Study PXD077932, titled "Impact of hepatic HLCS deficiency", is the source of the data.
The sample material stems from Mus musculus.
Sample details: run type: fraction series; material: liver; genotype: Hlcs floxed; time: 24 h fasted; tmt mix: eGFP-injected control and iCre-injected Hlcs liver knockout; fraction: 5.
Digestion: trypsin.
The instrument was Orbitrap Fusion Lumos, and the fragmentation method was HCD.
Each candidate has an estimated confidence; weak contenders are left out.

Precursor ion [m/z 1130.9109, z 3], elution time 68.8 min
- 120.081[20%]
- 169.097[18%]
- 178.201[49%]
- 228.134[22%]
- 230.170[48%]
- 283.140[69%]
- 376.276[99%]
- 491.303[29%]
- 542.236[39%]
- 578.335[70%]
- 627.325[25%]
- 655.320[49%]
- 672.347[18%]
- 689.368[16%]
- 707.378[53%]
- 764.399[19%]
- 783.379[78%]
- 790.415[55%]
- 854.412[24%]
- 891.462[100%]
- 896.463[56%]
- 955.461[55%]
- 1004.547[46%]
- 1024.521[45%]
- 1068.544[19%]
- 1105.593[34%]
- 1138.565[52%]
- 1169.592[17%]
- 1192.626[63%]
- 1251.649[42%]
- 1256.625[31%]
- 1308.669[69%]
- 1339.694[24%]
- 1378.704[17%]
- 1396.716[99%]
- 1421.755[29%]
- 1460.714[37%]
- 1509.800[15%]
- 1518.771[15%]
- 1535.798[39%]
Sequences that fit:
1. FQEHLQLQNLGINPANIGFSTLTM[+15.9949]ESDK[+229.1629] | 99%
Mods: oxidation on M24 and a TMT 6/10/11-plex tag on K28
Mass error: -0.6 ppm
Cleavages seen: 20 of 27
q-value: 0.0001
Neutral mass: 3389.711 Da
Order taken from the database: F1-H4, P14-I17, G18-F19
Peak annotations: y1 = 376.276, y2 = 491.303, y3 = 578.335, y4 = 707.378, y5 = 854.412, y6 = 955.461, y7 = 1068.544, y8 = 1169.592, y9 = 1256.625, y11 = 1460.714, b4 = 542.236, b5 = 655.320, b6 = 783.379, b7 = 896.463, b8 = 1024.521, b9 = 1138.565, b10 = 1251.649, b11 = 1308.669, b12 = 1421.755, b13 = 1535.798, y4-H2O = 689.368, y5-CH4SO = 790.415, y6-CH4SO = 891.462, y7-CH4SO = 1004.547, y8-CH4SO = 1105.593, y9-CH4SO = 1192.626, y10-CH4SO = 1339.694, y11-CH4SO = 1396.716, y12-CH4SO = 1509.800, b13-NH3 = 1518.771, a5 = 627.325, int(PA) = 169.097, int(NL) = 228.134, int(NPA) = 283.140, imm. F = 120.081, tag ion = 230.170